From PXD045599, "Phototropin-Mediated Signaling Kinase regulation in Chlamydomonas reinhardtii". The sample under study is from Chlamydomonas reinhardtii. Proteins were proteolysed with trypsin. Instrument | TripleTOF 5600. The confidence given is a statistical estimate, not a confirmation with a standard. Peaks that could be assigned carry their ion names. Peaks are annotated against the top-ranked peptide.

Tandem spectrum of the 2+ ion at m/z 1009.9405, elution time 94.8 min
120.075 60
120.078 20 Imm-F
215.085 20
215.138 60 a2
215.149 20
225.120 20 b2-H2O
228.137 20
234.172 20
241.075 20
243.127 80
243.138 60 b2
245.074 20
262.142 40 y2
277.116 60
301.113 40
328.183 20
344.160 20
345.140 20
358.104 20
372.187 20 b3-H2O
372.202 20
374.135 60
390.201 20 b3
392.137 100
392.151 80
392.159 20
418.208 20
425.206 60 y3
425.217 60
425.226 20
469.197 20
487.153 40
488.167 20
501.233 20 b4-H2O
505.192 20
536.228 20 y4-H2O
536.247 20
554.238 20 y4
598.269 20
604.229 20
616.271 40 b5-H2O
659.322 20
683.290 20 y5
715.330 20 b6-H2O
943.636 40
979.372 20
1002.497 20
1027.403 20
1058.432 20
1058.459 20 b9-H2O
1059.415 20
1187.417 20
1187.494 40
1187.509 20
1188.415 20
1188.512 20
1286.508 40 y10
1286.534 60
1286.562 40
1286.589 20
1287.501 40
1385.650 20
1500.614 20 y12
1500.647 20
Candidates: {"ELFEDVVEDMEEEYDK": "very strong, 99%"}
Modifications: none; Cleavages seen: 8 of 15